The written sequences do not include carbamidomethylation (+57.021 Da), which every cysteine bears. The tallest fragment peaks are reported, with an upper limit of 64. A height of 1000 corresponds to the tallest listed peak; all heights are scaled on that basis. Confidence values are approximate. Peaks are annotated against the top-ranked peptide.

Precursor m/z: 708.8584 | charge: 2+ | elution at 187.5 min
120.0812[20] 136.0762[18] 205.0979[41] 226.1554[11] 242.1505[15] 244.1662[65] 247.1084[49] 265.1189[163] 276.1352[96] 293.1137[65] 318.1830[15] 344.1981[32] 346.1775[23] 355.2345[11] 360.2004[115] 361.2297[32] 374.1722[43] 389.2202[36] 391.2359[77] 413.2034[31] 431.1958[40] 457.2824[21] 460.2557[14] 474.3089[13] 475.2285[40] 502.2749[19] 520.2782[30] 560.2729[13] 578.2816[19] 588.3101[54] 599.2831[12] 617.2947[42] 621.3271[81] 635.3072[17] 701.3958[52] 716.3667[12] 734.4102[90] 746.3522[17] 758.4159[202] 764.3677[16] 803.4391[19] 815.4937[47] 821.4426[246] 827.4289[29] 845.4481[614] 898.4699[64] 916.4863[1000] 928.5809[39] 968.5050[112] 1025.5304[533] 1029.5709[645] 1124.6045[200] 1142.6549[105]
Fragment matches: 244.1662 y2 +PK, 391.2359 y3 +F, 520.2782 y4 +E, 621.3271 y5 +T, 734.4102 y6 +L, 821.4426 y7 +S, 968.5050 y8 +F, 1025.5304 y9 +G, 1124.6045 y10 +V, 293.1137 b2 +EY, 226.1554 y2-H2O, 803.4391 y7-H2O, 374.1722 b3-H2O, 431.1958 b4-H2O, 265.1189 a2, 120.0812 imm. F, 136.0762 imm. Y
Candidate: EYVGFSLTEFPK
Conf.: 99%
Close rivals: none
Mass error: +3.5 ppm
Intensity explained: 33%
Backbone bonds with an ion: 9 of 11
Stretches of unproven order: E1-Y2, P11-K12

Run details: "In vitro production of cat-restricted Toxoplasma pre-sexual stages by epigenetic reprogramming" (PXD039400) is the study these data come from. Species listed for the study: Homo sapiens and Toxoplasma gondii RH. Sample conditions: strain: RH AP2XII-1 mAID / AP2XI-2 mAID; material: infected human foreskin fibroblast cells; genotype: AP2XII-1 and AP2XI-2 conditional double knockdown (auxin-inducible degron); treatment: indole-3-acetic acid (AP2 depletion); time: 48 h; medium: DMEM with 10% fetal bovine serum. Protein cleavage by trypsin. Run on Q Exactive HF.